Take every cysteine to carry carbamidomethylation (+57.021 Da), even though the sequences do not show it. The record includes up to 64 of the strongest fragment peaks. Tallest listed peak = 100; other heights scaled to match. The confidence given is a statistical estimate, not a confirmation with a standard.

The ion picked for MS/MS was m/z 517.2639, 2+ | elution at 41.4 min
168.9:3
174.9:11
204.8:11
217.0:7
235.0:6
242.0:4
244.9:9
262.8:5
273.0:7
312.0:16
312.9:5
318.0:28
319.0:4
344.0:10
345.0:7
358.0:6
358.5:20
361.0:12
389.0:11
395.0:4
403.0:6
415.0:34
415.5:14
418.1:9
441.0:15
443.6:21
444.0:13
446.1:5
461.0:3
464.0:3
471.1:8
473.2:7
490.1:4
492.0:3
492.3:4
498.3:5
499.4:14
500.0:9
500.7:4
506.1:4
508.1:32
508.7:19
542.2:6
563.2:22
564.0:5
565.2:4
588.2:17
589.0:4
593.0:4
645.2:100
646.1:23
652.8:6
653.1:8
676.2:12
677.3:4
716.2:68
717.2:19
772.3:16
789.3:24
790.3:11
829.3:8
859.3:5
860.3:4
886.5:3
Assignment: FGLAGFEHR
Confidence: 99%
Next best: none close
Elemental formula: C48H68N14O12; Theoretical neutral mass: 1032.5141 Da; Mass error: -0.8 ppm; Intensity explained: 59%; Bond coverage: 8 of 8; From protein: ABC transporter ATP-binding protein (HLI17_22950, A0A7Y2R8G3); Residues: 120-128; Precursor neutral mass: 1032.513 Da
Annotated peaks: y1 174.9; b2 204.8; y2 312.0; b3 318.0; y6++ 358.5; a4 361.0; b4 389.0; y7++ 415.0; a5 418.1; y3 441.0; y8++ 443.6; b5 446.1; p-H2O++ 508.1; y4 588.2; y4 iso1 589.0; y5 645.2; y5 iso1 646.1; y6 716.2; y6 iso1 717.2; y7 829.3; b8 859.3

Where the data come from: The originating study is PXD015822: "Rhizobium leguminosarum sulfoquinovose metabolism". Taxonomy: Rhizobium cf. leguminosarum. Sample conditions: material: whole cell lysate; treatment: sulfoquinovose. Digest: trypsin. Measured on LTQ Orbitrap Elite (CID). MS2 resolution: low (0.5 m/z tolerance).